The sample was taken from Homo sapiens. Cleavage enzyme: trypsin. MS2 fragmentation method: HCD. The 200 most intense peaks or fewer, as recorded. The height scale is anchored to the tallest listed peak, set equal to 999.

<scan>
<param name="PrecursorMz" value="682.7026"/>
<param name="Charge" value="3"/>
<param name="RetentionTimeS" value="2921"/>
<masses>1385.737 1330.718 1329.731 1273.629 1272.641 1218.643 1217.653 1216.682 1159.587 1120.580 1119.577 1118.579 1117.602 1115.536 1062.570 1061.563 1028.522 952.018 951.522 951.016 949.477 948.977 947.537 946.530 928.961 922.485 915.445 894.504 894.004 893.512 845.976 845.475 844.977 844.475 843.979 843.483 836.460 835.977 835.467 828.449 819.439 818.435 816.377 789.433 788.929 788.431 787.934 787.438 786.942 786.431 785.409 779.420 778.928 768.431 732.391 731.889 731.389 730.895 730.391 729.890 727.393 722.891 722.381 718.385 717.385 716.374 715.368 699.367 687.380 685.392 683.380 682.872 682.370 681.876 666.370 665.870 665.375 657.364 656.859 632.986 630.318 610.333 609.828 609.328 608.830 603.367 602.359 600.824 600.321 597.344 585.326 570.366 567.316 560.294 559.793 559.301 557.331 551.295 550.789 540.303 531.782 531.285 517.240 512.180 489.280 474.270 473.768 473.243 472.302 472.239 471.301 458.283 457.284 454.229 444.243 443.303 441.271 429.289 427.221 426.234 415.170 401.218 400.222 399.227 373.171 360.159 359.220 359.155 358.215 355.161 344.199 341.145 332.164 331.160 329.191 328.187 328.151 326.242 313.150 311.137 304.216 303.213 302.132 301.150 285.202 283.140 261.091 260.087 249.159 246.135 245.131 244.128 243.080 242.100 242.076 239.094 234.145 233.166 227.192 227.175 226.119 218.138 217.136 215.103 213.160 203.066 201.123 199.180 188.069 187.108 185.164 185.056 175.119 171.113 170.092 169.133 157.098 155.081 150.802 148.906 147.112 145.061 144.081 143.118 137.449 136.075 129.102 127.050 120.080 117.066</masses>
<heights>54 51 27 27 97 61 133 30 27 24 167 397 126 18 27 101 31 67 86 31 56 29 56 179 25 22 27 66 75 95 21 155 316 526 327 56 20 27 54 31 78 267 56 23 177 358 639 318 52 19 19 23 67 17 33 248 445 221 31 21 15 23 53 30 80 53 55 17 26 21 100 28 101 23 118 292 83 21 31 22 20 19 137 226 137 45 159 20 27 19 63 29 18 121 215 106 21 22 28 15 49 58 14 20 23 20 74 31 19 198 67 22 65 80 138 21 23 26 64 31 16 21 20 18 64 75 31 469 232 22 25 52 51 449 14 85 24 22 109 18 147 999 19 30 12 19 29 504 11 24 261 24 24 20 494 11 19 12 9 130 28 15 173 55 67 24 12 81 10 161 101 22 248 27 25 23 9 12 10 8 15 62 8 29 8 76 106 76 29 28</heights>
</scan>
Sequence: GSDVIIMLVGN[+0.9840]KTDLADKR (99%)
Elemental formula: C87H152N24O30S
Precursor error: +1.6 ppm
Intensity explained: 77%
Backbone bonds with an ion: 16 of 18
Precursor neutral mass: 2045.086 Da
Peak annotations:
117.066,a2
127.050,b2-H2O
129.102,internal VG-CO
145.061,b2
157.098,internal VG
175.119,y1
185.056,internal SD-H2O
185.164,internal VI-CO
187.108,internal DV-CO
199.180,internal II-CO
203.066,internal SD
213.160,internal VI
215.103,internal DV
217.136,internal IM-CO
218.138,internal IM-CO iso1
227.175,internal II
242.076,b3-H2O
243.080,b3-H2O iso1
244.128,internal N[+0.9840]K
245.131,internal IM
246.135,internal IM iso1
260.087,b3
261.091,b3 iso1
285.202,y2-H2O
301.150,internal GN[+0.9840]K
302.132,internal SDV
303.213,y2
304.216,y2 iso1
326.242,internal VII
328.187,internal DVI
329.191,internal DVI iso1
331.160,a4
332.164,a4 iso1
341.145,b4-H2O
344.199,internal MLV
358.215,internal IIM
359.155,b4
359.220,internal IIM iso1
360.159,b4 iso1
400.222,internal VGN[+0.9840]K
401.218,y3-NH3
441.271,internal DVII
444.243,a5
454.229,b5-H2O
457.284,internal VIIM
458.283,internal VIIM iso1
471.301,internal IIML
472.239,b5
472.302,internal IIML iso1
473.243,b5 iso1
473.768,y8²⁺
474.270,y8²⁺ iso1
489.280,y4
531.285,y9²⁺
531.782,y9²⁺ iso1
550.789,y10-H2O²⁺
551.295,y10-H2O²⁺ iso1
557.331,a6
559.793,y10²⁺
560.294,y10²⁺ iso1
567.316,b6-H2O
585.326,b6
600.321,y11-H2O²⁺
600.824,y11-H2O²⁺ iso1
602.359,y5
603.367,y5 iso1
609.328,y11²⁺
609.828,y11²⁺ iso1
610.333,y11²⁺ iso2
656.859,y12-H2O²⁺
657.364,y12-H2O²⁺ iso1
665.870,y12²⁺
666.370,y12²⁺ iso1
717.385,y6
718.385,y6 iso1
722.381,y13-H2O²⁺
731.389,y13²⁺
731.889,y13²⁺ iso1
732.391,y13²⁺ iso2
778.928,y14-H2O²⁺
779.420,b15²⁺
787.934,y14²⁺
788.431,y14²⁺ iso1
788.929,y14²⁺ iso2
789.433,y14²⁺ iso3
818.435,y7
819.439,y7 iso1
835.467,y15-H2O²⁺
844.475,y15²⁺
844.977,y15²⁺ iso1
845.475,y15²⁺ iso2
845.976,y15²⁺ iso3
946.530,y8
947.537,y8 iso1
951.522,y17²⁺
952.018,y17²⁺ iso1
1061.563,y9
1062.570,y9 iso1
1118.579,y10
1119.577,y10 iso1
1120.580,y10 iso2
1217.653,y11
1330.718,y12